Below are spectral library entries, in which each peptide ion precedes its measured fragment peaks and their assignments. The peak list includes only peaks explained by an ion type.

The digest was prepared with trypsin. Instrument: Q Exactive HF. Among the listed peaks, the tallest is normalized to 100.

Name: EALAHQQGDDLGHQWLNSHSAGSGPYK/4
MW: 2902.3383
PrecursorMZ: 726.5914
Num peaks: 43
110.071 100 imm H
129.102 26 y1-H2O
130.086 20 y1-NH3
147.112 29 y1
173.091 12 a2
201.086 23 b2
209.102 11 internal AH
266.123 9 internal HQ
296.158 8 b3-H2O
314.169 13 b3
407.226 9 y3
504.251 8 b5-H2O
522.264 11 b5
556.932 9 y15^3
608.300 21 y6
609.296 10 y12^2
632.309 8 b6-H2O
650.322 10 b6
679.337 27 y7
702.331 11 y13^2
702.833 13 y13^2+i
722.096 19 p-H2O^4
722.338 37 p-NH3^4
722.584 34 p-NH3^4+i
722.829 10 p-NH3^4+2i
742.334 8 b20^3
750.836 11 b14^2
757.363 13 y14-H2O^2
757.859 18 y14-NH3^2
766.370 68 y8
834.884 10 y15^2
835.377 14 b15-NH3^2
840.377 9 y23^3
863.394 8 y16^2
900.407 10 b16^2
903.414 8 y9
957.430 8 b17^2
1000.947 8 b18^2
1047.430 10 b10-H2O
1065.448 15 b10
1104.490 9 y11
1217.565 14 b12-H2O
1235.549 11 b12
Match probability: 99%

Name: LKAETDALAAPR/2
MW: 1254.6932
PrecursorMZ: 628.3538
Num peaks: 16
175.118 19 y1
225.159 5 b2-NH3
242.185 16 b2
255.144 7 y2-NH3
272.171 7 y2
313.222 8 b3
343.208 5 y3
414.245 9 y4
527.326 7 y5
563.298 4 y11-NH3^2
571.810 25 y11^2
598.367 24 y6
713.392 15 y7
814.439 24 y8
943.479 31 y9
1014.517 100 y10
Match probability: 99%

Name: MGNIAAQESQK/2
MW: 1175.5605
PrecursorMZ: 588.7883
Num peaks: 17
102.055 17 imm E
104.052 35 imm M
129.102 48 y1-H2O
147.112 20 y1
189.068 25 b2
257.161 10 y2-H2O
275.171 9 y2
303.111 77 b3
362.201 19 y3
491.243 14 y4
602.277 12 y5-NH3
619.302 15 y5
690.338 38 y6
761.377 100 y7
874.453 13 y8
1045.518 10 y10
1046.518 10 y10+i
Match probability: 99%